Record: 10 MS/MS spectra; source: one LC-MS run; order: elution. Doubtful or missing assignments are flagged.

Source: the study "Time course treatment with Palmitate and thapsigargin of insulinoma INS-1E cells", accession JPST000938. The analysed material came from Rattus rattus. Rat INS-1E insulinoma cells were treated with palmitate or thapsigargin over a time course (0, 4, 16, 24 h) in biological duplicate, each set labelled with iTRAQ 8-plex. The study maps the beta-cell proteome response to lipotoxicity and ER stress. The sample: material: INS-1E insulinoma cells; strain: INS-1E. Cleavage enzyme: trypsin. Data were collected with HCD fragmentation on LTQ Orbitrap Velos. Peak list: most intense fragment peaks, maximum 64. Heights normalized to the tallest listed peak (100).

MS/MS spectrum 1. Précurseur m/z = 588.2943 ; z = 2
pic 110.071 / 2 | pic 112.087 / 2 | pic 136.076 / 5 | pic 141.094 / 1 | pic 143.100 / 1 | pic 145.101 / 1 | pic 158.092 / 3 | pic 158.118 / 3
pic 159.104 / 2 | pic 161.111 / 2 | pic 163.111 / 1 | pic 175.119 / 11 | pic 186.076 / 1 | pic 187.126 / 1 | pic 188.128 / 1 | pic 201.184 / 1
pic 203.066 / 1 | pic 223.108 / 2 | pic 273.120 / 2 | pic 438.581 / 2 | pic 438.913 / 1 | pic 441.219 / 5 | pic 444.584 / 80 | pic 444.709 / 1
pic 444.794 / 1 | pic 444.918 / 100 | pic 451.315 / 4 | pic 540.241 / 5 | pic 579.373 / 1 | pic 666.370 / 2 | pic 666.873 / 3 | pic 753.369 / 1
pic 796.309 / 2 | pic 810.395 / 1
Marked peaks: no assignments
Suggested sequence: unknown

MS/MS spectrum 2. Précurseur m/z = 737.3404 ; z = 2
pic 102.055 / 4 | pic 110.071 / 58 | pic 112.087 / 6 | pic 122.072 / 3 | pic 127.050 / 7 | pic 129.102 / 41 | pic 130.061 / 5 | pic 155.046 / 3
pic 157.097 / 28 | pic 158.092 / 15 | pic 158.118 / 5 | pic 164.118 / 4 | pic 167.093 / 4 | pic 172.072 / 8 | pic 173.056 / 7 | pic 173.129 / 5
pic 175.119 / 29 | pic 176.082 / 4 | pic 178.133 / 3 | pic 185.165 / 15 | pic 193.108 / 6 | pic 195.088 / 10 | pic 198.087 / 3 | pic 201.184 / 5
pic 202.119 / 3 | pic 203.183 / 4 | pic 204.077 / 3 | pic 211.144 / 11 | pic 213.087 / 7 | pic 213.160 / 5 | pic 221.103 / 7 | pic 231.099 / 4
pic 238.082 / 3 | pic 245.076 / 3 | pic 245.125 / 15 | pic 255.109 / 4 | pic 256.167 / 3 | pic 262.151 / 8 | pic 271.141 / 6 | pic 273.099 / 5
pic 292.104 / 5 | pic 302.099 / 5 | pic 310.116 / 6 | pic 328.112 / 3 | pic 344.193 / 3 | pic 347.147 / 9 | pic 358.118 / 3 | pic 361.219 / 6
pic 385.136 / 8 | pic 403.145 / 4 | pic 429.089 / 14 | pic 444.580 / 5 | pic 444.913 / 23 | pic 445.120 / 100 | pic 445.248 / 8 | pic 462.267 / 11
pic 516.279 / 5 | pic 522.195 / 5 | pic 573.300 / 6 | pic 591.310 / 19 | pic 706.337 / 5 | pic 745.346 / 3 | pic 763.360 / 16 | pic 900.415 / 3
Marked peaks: no assignments
Suggested sequence: none found

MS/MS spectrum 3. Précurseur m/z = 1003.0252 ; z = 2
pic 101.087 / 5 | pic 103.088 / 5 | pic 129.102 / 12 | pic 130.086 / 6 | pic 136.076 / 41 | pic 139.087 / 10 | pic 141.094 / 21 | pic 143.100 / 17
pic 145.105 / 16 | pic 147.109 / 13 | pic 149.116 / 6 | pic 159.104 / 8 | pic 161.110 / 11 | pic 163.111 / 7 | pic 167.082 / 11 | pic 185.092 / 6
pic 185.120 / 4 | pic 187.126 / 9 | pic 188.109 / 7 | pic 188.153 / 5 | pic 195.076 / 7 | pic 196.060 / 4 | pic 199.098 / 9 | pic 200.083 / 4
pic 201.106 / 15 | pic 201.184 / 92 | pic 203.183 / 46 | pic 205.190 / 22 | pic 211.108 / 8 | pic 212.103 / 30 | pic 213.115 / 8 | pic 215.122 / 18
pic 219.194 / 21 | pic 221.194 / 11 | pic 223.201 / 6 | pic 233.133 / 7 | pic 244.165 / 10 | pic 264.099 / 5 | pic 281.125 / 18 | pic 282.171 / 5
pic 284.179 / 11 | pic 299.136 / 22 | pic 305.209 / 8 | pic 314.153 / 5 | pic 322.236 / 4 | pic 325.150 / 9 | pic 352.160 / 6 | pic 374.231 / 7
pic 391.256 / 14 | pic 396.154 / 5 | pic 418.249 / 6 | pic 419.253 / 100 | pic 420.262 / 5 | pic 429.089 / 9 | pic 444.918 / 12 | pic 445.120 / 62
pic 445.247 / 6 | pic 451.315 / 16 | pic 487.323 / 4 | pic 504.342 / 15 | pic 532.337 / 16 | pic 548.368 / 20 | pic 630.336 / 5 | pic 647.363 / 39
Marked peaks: no assignments
Suggested sequence: unidentified

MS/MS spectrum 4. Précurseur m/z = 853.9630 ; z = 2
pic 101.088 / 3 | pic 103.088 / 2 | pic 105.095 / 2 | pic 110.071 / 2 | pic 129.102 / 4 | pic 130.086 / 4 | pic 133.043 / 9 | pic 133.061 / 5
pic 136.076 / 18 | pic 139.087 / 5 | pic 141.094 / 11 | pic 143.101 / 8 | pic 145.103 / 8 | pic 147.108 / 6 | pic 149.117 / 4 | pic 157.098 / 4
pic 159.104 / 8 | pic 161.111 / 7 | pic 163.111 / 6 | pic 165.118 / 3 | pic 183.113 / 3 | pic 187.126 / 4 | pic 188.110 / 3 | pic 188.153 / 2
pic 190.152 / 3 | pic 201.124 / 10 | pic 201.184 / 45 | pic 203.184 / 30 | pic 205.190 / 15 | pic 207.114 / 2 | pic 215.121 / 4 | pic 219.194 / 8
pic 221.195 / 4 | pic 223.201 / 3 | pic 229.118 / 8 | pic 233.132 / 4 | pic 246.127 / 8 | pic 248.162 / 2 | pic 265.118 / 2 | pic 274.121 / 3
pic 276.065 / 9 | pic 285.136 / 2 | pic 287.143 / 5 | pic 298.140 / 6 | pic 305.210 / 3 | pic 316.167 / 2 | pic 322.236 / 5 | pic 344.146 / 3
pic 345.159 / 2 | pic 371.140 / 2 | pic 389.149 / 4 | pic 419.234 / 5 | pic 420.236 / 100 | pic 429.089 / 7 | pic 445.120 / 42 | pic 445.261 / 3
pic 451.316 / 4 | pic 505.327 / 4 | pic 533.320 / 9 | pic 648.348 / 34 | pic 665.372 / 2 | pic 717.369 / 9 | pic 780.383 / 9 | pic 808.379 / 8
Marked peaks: 451.32 [y1 +K[+304.2054]], 420.24 [b1 +[+304.2054]-D], 533.32 [b2 +I], 648.35 [b3 +D], 808.38 [b4 +C[+57.0215]], 505.33 [a2], 780.38 [a4], 345.16 [internal-C[+57.0215]IA], 389.15 [internal-IDC[+57.0215]], 133.04 [immonium C(cam)], 136.08 [immonium Y], 305.21 [intact tag]
Suggested sequence: [+304.2054]-DIDC[+57.0215]IAYTK[+304.2054]
Match confidence: 99%
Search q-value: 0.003

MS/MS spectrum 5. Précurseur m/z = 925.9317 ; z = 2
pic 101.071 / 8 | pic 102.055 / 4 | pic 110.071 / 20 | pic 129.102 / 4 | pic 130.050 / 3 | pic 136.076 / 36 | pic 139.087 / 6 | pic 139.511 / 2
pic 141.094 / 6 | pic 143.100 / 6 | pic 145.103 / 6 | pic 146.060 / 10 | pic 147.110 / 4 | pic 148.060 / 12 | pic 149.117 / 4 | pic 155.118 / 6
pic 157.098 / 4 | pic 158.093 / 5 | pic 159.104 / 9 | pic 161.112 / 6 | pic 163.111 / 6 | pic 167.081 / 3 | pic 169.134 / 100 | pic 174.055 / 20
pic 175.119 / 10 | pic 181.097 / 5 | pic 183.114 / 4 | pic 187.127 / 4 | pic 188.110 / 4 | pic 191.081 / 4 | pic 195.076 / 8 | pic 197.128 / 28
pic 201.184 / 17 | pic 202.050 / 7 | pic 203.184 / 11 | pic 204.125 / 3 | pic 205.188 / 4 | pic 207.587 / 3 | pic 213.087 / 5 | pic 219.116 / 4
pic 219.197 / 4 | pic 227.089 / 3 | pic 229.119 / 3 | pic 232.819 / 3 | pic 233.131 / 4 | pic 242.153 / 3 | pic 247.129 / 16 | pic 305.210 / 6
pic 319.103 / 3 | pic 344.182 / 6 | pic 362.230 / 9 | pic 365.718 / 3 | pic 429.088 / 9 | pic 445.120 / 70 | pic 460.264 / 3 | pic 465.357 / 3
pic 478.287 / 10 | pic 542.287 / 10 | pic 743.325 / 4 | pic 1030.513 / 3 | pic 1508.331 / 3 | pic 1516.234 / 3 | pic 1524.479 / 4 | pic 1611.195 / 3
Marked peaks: no assignments
Suggested sequence: unknown

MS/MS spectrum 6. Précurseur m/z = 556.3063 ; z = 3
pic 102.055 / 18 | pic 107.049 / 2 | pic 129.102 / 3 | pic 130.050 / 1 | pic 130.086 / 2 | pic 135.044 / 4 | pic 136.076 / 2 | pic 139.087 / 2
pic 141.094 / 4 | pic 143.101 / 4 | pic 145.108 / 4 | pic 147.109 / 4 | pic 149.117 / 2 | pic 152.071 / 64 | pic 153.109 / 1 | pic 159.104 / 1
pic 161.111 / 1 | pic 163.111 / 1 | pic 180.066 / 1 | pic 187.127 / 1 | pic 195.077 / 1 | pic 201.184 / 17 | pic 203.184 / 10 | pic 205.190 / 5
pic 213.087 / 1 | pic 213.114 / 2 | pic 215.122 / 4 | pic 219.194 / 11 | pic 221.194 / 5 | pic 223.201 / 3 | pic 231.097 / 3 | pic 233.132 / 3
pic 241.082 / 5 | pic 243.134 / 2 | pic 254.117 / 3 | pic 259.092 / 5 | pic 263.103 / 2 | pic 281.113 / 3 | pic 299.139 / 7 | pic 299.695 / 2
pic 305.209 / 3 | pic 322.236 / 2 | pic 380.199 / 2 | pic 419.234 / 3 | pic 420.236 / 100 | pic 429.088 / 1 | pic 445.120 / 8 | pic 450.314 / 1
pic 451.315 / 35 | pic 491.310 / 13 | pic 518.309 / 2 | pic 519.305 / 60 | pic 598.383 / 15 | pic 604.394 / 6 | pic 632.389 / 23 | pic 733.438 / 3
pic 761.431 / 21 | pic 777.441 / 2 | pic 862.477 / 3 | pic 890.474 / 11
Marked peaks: no assignments
Suggested sequence: no reliable match

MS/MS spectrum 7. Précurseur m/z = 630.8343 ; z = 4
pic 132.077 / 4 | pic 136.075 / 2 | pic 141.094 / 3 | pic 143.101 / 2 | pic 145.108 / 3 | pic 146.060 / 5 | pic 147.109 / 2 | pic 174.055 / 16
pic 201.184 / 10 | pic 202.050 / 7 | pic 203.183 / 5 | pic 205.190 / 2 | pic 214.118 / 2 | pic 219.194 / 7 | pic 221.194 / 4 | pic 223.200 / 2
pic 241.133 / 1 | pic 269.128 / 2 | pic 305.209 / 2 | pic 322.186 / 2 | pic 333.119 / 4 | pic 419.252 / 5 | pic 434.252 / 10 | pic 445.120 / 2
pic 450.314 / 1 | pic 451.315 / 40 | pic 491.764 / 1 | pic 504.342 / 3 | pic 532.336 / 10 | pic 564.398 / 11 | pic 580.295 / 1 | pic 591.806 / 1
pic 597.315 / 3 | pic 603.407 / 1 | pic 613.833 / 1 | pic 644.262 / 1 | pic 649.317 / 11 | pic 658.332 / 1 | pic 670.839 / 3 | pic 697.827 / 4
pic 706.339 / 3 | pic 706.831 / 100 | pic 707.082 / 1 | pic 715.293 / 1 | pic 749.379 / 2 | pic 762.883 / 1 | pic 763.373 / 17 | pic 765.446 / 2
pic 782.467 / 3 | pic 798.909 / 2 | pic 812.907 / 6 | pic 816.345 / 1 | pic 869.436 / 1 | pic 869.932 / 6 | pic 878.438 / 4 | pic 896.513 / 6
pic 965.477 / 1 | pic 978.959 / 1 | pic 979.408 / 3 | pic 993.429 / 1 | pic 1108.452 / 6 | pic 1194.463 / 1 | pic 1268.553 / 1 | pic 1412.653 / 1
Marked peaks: no assignments
Suggested sequence: unknown

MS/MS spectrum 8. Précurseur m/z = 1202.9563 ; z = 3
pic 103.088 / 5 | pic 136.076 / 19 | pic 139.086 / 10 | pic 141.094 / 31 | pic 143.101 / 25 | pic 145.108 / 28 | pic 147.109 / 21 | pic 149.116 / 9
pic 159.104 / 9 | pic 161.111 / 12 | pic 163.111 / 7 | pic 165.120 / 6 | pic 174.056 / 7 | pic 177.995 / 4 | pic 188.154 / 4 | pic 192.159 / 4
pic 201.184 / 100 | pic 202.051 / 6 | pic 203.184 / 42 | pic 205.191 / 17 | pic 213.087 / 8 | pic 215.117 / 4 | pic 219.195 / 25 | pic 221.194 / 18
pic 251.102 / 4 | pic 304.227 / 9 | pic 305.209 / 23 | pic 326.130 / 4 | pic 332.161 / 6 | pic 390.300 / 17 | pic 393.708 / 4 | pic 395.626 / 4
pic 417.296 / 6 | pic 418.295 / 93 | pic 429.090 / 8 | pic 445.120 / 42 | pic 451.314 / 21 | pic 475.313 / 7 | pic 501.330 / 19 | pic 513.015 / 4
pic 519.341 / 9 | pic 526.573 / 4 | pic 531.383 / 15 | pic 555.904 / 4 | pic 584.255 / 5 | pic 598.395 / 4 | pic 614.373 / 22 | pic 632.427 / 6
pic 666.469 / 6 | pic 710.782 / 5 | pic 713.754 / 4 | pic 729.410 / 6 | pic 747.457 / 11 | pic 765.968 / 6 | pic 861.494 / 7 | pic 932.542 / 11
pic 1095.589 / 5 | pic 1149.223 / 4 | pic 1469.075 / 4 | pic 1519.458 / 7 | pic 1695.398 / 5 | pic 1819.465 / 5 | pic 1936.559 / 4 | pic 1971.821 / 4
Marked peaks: no assignments
Suggested sequence: no reliable match

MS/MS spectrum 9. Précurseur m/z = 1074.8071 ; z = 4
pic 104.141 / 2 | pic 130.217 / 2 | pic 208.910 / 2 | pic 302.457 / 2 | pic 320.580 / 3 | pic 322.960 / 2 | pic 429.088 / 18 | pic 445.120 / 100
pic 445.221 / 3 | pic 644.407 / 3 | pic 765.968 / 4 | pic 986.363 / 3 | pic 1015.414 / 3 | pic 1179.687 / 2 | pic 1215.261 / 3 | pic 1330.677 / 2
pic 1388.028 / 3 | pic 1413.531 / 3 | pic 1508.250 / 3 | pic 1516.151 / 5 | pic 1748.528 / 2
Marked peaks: no assignments
Suggested sequence: unknown

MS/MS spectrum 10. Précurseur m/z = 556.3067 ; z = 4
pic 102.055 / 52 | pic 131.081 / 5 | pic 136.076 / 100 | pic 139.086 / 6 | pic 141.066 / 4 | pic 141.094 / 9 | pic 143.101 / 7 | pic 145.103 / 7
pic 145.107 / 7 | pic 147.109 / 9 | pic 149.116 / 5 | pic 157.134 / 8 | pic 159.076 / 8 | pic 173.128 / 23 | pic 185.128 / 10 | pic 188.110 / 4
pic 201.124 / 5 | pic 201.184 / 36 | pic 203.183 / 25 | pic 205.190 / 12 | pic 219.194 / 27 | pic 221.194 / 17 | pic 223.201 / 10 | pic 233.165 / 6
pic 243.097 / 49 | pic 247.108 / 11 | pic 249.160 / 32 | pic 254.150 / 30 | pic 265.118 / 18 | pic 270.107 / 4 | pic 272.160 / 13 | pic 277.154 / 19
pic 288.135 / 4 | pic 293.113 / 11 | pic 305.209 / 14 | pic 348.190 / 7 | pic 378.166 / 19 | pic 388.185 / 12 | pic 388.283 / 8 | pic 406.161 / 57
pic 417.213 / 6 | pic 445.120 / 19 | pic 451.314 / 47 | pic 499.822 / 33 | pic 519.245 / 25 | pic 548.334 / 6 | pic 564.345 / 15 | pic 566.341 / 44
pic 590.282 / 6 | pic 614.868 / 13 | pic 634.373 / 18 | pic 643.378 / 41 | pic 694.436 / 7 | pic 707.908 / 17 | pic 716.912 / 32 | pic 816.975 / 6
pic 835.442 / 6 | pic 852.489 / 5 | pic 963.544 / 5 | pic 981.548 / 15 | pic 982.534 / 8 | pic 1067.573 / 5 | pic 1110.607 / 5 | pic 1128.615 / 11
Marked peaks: 451.31 [y1 +K[+304.2054]], 566.34 [y2 +D], 499.82 [y3(2+) +K[+304.2054]], 564.35 [y4(2+) +E], 614.87 [y5(2+) +T], 643.38 [y6(2+) +G], 716.91 [y7(2+) +F], 816.98 [y9(2+) +SI], 852.49 [y10(2+) +A], 243.10 [b2 +[+42.0106]-AE], 406.16 [b3 +Y], 519.25 [b4 +L], 590.28 [b5 +A], 548.33 [y2-H2O], 634.37 [y6-H2O(2+)], 707.91 [y7-H2O(2+)], 981.55 [y12-H2O(2+)], 378.17 [a3], 131.08 [internal-AS-CO], 141.07 [internal-AS-H2O], 157.13 [internal-LA-CO], 159.08 [internal-AS], 173.13 [internal-SI-CO], 185.13 [internal-LA], 201.12 [internal-SI], 249.16 [internal-YL-CO], 254.15 [internal-LAS-H2O], 265.12 [internal-EY-CO], 272.16 [internal-LAS], 277.15 [internal-YL], 293.11 [internal-EY], 348.19 [internal-YLA], 102.06 [immonium E], 136.08 [immonium Y], 305.21 [intact tag]
Suggested sequence: [+42.0106]-AEYLASIFGTEK[+304.2054]DK[+304.2054]
Match confidence: 99%
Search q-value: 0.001